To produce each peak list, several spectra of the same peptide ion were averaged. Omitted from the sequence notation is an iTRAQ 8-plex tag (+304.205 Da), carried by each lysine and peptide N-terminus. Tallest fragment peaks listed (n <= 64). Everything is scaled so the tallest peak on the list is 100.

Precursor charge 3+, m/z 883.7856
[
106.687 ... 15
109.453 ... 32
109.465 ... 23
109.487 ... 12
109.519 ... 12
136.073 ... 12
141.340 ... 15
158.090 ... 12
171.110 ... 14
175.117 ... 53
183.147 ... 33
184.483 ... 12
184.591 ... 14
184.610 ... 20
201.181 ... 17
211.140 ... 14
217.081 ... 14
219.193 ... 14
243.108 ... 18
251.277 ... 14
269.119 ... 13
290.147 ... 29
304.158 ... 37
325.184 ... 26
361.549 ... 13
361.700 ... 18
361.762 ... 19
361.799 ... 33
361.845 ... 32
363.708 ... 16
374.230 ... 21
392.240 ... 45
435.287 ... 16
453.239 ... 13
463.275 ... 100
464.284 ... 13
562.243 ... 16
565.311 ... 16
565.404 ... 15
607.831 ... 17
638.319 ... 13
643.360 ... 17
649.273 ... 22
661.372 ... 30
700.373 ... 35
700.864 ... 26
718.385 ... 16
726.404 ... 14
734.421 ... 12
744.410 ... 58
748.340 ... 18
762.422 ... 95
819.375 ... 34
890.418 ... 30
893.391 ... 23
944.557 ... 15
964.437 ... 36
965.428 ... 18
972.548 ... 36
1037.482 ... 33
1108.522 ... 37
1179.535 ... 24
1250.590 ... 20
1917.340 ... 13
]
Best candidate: SAPTTPINQNAAAAFAAVSEEER
Confidence: 99%
Mods: only the fixed ones
Calculated mass: 2648.3349 Da
Matched intensity: 61%
Bond coverage: 16 of 22
Protein match: Phosphoenolpyruvate carboxykinase (ATP) 1 (PCK1, Q9T074)
Species: Arabidopsis thaliana
Residues the ladder does not order: P3-T4, P6-I7, N8-A11
Peak assignments: 158.090 -> y1-NH3, 171.110 -> int(AV), 175.117 -> y1, 183.147 -> int(PI-CO), 211.140 -> int(PI), 217.081 -> int(SE), 243.108 -> int(NQ), 290.147 -> int(AAF), 304.158 -> y2, 325.184 -> int(PIN), 392.240 -> b1, 435.287 -> a2, 453.239 -> int(PINQ), 463.275 -> b2, 464.284 -> b2 isotope, 562.243 -> y4, 638.319 -> int(PINQNA), 643.360 -> b4-H2O, 649.273 -> y5, 661.372 -> b4, 734.421 -> a5, 744.410 -> b5-H2O, 748.340 -> y6, 762.422 -> b5, 819.375 -> y7, 890.418 -> y8, 944.557 -> a7, 972.548 -> b7, 1037.482 -> y9, 1108.522 -> y10, 1179.535 -> y11, 1250.590 -> y12

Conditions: The sample was taken from Arabidopsis thaliana. Peptide fragmentation: HCD.